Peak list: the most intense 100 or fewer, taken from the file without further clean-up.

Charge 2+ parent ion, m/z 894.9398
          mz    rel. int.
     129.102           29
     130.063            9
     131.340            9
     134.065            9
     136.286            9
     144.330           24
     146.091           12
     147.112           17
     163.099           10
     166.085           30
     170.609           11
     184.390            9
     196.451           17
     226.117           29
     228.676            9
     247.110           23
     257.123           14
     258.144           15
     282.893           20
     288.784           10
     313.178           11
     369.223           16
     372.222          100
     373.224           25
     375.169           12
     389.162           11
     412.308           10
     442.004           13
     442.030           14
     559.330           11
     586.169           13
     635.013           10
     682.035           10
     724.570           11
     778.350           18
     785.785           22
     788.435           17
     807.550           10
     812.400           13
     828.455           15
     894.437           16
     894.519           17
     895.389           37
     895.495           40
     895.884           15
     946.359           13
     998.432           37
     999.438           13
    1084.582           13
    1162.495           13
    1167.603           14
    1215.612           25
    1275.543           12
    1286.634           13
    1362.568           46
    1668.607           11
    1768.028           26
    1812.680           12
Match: VM[+15.9949]QQAMQQSQQLPQK
P(correct): 0.99
Chemical formula: C73H125N23O25S2
Share of listed intensity explained: 25%
Measured neutral mass: 1787.865 Da
Matched peaks: 372.222: y3 | 129.102: y1-18 | 373.224: y3 isotope | 1215.612: y10 | 247.110: b2 | 147.112: y1 | 258.144: y2-17 | 828.455: y7 | 375.169: b3

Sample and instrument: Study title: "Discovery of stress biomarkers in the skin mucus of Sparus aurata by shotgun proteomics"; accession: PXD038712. Species sampled: Sparus aurata. The sample: material: skin mucus; treatment: repeated net-handling. Digestion: trypsin. For these measurements the instrument was Q Exactive.